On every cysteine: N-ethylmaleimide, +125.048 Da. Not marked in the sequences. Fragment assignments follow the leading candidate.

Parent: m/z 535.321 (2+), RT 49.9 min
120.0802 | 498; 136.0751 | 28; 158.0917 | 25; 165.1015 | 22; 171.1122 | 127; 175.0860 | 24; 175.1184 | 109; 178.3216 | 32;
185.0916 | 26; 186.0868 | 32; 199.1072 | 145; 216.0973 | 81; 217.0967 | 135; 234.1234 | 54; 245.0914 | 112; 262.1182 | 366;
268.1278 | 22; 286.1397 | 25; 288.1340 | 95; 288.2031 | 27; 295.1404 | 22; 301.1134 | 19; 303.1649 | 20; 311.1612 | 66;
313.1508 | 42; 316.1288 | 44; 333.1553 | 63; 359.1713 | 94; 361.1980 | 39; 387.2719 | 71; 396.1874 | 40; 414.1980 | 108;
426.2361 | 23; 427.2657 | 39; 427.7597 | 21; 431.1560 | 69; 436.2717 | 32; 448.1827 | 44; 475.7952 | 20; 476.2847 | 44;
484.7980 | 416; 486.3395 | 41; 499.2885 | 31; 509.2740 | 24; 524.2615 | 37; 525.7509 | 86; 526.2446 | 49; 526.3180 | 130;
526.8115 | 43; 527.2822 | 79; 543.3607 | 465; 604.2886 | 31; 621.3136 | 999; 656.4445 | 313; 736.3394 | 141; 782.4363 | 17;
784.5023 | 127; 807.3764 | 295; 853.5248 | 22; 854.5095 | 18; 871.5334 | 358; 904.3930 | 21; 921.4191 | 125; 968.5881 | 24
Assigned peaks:
- y1 +R, 175.1184
- y2 +L, 288.2031
- y3 +V, 387.2719
- y4 +V, 486.3395
- y5 +G, 543.3607
- y6 +I, 656.4445
- y7 +Q, 784.5023
- y8 +S, 871.5334
- y8 2+, 436.2717
- y9 +P, 968.5881
- y9 2+, 484.7980
- b2 +TP, 199.1072
- b3 +S, 286.1397
- b4 +Q, 414.1980
- b5 +I, 527.2822
- b8 +GVV, 782.4363
- y1-NH3, 158.0917
- y8-H2O, 853.5248
- y8-NH3, 854.5095
- y8-H2O 2+, 427.2657
- y8-NH3 2+, 427.7597
- y9-H2O 2+, 475.7952
- y9-NH3 2+, 476.2847
- b3-H2O, 268.1278
- b4-H2O, 396.1874
- b5-H2O, 509.2740
- a2, 171.1122
- a5, 499.2885
- parent-H2O 2+, 526.3180
- parent-NH3 2+, 526.8115
- int(PS), 185.0916
- int(SQ), 216.0973
- int(PSQ-H2O), 295.1404
- int(PSQ), 313.1508
- int(PSQI), 426.2361
Possible peptides:
- TPSQIGVVLR, 0.99
Mods: none
Formula: C47H84N14O14
Monoisotopic mass: 1068.6291 Da
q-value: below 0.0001
Precursor neutral mass: 1068.627 Da

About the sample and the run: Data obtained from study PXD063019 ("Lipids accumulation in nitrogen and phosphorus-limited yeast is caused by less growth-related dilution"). Organisms in this study: Yarrowia lipolytica and Rhodotorula toruloides. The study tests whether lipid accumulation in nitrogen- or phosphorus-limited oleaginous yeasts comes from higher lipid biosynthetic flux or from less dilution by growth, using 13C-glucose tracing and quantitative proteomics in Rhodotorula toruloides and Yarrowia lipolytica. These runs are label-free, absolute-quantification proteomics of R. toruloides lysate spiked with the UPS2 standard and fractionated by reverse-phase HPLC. Conditions of this sample: strain: IFO0880; material: cells; method: label-free data-dependent acquisition, Orbitrap Fusion Lumos. The peptides come from proteins digested with trypsin. Dissociation method: HCD.